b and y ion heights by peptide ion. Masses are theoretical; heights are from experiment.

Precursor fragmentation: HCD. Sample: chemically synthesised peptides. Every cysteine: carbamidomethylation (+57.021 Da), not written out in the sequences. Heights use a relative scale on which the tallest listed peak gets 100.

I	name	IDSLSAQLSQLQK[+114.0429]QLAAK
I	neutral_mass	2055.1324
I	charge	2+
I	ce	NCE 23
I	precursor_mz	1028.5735
mz | Abund | Annotation
---: | ---: | ---:
147.113 | 12 | y1
218.150 | 19 | y2
289.187 | 40 | y3
316.150 | 14 | b3
402.271 | 23 | y4
530.330 | 31 | y5
587.304 | 13 | b6
715.362 | 38 | b7
735.425 | 15 | y12 2+
772.468 | 24 | y6
814.460 | 46 | y14 2+
828.446 | 35 | b8
884.484 | 17 | b15 2+
900.526 | 49 | y7
914.518 | 64 | y16 2+
915.478 | 19 | b9
955.521 | 32 | b17 2+
972.031 | 48 | y17 2+
1013.610 | 32 | y8
1141.669 | 34 | y9
1156.621 | 27 | b11
1228.701 | 100 | y10
1284.679 | 18 | b12
1341.785 | 50 | y11
1469.844 | 21 | y12
1540.881 | 17 | y13
1627.913 | 15 | y14

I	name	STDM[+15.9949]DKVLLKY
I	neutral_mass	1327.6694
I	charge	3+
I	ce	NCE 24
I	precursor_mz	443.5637
mz | Abund | Annotation
---: | ---: | ---:
182.081 | 15 | y1
189.087 | 19 | b2
310.176 | 8 | y2
423.260 | 8 | y3
513.289 | 8 | y8 2+
536.344 | 12 | y4
570.802 | 100 | y9 2+
621.326 | 35 | y10 2+

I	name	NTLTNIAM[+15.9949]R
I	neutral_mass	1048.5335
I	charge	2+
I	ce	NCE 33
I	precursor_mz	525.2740
mz | Abund | Annotation
---: | ---: | ---:
175.119 | 10 | y1
216.098 | 53 | b2
322.154 | 6 | y2
329.182 | 24 | b3
361.187 | 1 | y6 2+
393.191 | 34 | y3
430.230 | 4 | b4
506.276 | 16 | y4
620.318 | 41 | y5
657.357 | 97 | b6
721.366 | 100 | y6
834.450 | 48 | y7
935.498 | 2 | y8

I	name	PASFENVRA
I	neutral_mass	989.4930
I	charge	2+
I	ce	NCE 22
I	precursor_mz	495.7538
mz | Abund | Annotation
---: | ---: | ---:
169.097 | 54 | b2
246.156 | 5 | y2
256.129 | 18 | b3
345.224 | 2 | y3
403.198 | 6 | b4
411.709 | 3 | y7 2+
447.227 | 2 | y8 2+
451.230 | 11 | b8 2+
459.267 | 11 | y4
532.240 | 6 | b5
588.310 | 20 | y5
646.283 | 1 | b6
735.378 | 21 | y6
745.352 | 2 | b7
822.410 | 100 | y7
893.448 | 34 | y8

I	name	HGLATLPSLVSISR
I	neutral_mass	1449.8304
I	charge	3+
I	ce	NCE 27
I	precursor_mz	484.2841
mz | Abund | Annotation
---: | ---: | ---:
175.119 | 5 | y1
195.088 | 3 | b2
262.151 | 6 | y2
281.171 | 6 | y5 2+
308.172 | 4 | b3
345.700 | 3 | b7 2+
375.235 | 15 | y3
379.209 | 6 | b4
389.216 | 4 | b8 2+
429.756 | 80 | y8 2+
462.267 | 100 | y4
480.257 | 34 | b5
486.298 | 2 | y9 2+
561.336 | 78 | y5
593.341 | 82 | b6
595.351 | 4 | b12 2+
674.420 | 26 | y6
761.452 | 38 | y7
777.425 | 21 | b8
858.504 | 37 | y8
890.509 | 18 | b9